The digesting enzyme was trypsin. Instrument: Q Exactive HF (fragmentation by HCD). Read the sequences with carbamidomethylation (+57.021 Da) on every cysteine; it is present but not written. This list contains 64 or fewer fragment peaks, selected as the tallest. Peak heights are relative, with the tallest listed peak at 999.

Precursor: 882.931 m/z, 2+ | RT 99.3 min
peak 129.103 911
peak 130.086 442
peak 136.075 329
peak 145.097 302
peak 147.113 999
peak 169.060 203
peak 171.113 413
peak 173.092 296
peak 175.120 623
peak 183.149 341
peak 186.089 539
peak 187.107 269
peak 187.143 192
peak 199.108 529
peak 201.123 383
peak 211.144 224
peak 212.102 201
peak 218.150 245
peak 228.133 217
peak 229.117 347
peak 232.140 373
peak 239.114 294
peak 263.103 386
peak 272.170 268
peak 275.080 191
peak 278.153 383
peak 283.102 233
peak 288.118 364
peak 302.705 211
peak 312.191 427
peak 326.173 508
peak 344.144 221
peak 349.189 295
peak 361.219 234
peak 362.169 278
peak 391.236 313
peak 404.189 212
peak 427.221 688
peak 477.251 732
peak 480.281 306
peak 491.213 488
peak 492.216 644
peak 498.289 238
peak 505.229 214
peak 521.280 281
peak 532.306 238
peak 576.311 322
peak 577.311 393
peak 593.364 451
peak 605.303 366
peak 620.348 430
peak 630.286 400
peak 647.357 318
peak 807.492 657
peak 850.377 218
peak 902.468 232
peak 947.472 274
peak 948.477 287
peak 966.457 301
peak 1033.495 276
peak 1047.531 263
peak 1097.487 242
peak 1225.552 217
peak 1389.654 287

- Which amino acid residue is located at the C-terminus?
  Lysine, written K.

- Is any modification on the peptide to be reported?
  Yes, it bears oxidation on M9.

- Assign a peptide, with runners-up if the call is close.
  TPIDIQMGM(+15.99)TEGQSLK
Estimated confidence: probable, 95%

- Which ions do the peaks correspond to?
  147.113 y1, 532.306 y5, 966.457 y9, 1097.487 y10, 1225.552 y11, 199.108 b2, 312.191 b3, 427.221 b4, 129.103 y1-H2O, 130.086 y1-NH3, 1033.495 y10-CH4SO, 171.113 a2

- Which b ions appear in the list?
  b2, b3 and b4.

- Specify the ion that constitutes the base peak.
  m/z 147.113: y1, the last residue (K), charge 1+.

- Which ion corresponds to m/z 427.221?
  Peak at m/z 427.221, assigned b4: the first 4 residues (TPID), charge 1+.